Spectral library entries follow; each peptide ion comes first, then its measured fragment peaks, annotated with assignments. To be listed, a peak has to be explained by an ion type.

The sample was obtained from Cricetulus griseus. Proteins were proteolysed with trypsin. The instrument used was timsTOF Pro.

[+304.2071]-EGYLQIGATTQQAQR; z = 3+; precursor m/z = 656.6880
[654.340,999] b3,
[960.486,711] y9,
[767.426,532] b4,
[136.077,527] imm. Y,
[895.483,356] b5,
[626.344,345] a3,
[491.277,321] b2,
[832.425,278] y7,
[175.118,255] y1,
[1073.571,244] y10,
[903.465,204] y8,
[731.377,160] y6,
[739.428,133] a4,
[630.330,125] y5,
[101.072,103] imm. Q,
[502.273,90] y4,
[434.258,87] b1,
[212.104,74] int GAT-H2O,
[867.489,55] a5,
[374.215,55] y3,
[613.311,50] y5-NH3,
[230.115,42] int GAT
Certainty: 0.99